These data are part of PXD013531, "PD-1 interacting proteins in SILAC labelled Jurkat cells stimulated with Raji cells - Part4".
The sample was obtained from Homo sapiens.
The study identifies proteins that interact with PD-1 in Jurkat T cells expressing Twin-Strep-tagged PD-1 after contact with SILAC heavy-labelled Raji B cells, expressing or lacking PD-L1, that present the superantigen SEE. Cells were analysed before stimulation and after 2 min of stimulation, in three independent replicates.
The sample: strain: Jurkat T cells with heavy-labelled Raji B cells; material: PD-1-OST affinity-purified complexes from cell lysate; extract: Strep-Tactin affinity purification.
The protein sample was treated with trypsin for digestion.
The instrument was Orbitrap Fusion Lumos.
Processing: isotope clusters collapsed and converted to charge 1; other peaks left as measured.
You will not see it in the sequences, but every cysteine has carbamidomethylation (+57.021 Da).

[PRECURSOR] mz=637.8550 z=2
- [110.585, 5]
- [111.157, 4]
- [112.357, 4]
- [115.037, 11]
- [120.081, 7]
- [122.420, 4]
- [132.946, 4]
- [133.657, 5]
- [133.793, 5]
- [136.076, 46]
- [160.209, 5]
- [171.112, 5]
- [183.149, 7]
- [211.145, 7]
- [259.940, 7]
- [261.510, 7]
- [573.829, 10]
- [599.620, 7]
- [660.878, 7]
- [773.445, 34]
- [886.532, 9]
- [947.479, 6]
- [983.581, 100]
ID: GAYPIIFTAWK(+8) - 0.85
Formula: C58[13C]6H91N11[15N]2O14 | Precursor mass error: +0.3 ppm | Explained intensity: 72% | Cleavages seen: 4 of 10 | Protein match: Armadillo repeat-containing protein 6 (ARMC6, Q6NXE6) | Organism: Homo sapiens | Measured neutral mass: 1273.695 Da | Order not fixed by the main ion series: G1-A2, I6-K11
Fragment ions:
Imm-F: 120.081
Imm-Y: 136.076
internal-PI-CO: 183.149
internal-PI: 211.145
y9(2+): 573.829
y6: 773.445
y7: 886.532
y8: 983.581